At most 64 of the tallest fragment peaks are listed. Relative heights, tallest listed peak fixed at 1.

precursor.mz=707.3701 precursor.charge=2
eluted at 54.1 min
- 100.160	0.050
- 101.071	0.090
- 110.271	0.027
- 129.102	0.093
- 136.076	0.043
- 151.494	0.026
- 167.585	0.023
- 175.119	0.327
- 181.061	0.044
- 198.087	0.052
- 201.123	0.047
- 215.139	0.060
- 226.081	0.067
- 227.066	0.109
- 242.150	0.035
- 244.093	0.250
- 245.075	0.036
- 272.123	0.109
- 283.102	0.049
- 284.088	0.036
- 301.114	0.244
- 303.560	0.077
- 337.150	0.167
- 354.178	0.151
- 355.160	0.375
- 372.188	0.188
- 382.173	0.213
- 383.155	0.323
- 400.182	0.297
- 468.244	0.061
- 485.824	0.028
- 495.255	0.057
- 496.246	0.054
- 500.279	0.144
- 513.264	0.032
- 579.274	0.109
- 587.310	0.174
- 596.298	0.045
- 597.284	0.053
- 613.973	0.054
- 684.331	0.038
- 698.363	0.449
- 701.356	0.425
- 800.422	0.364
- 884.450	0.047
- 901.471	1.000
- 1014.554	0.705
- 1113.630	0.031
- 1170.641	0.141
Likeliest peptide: QDGVITVNSPLDR
Assignment confidence: confident, 99%
Elemental formula: C59H100N18O22; Intensity explained: 81%; Backbone bonds with an ion: 9 of 12; From protein: Cadherin related family member 2 (CDHR2, A0ABI0NJ88); Residues: 373-385; Protein's organism: Bos taurus; Observed mass: 1412.726 Da
Fragment annotation: 101.07: a1; 175.12: y1; 201.12: internal TV; 215.14: internal IT; 226.08: b2-H2O; 227.07: b2-NH3; 244.09: b2; 272.12: internal DGV; 283.10: b3-H2O; 284.09: b3-NH3; 301.11: b3; 372.19: a4; 382.17: b4-H2O; 383.16: b4-NH3; 400.18: b4; 495.26: b5-H2O; 496.25: b5-NH3; 500.28: y4; 513.26: b5; 587.31: y5; 596.30: b6-H2O; 597.28: b6-NH3; 684.33: y6-NH3; 698.36: parent-H2O²⁺; 701.36: y6; 800.42: y7; 884.45: y8-NH3; 901.47: y8; 1014.55: y9; 1113.63: y10; 1170.64: y11

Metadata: The sample derives from Bos taurus. Experimental condition: strain: German Holstein; material: kidney cortex and medulla; medium: total mixed ration, 15% crude protein. Cleavage enzyme: trypsin. MS instrument: Q Exactive HF.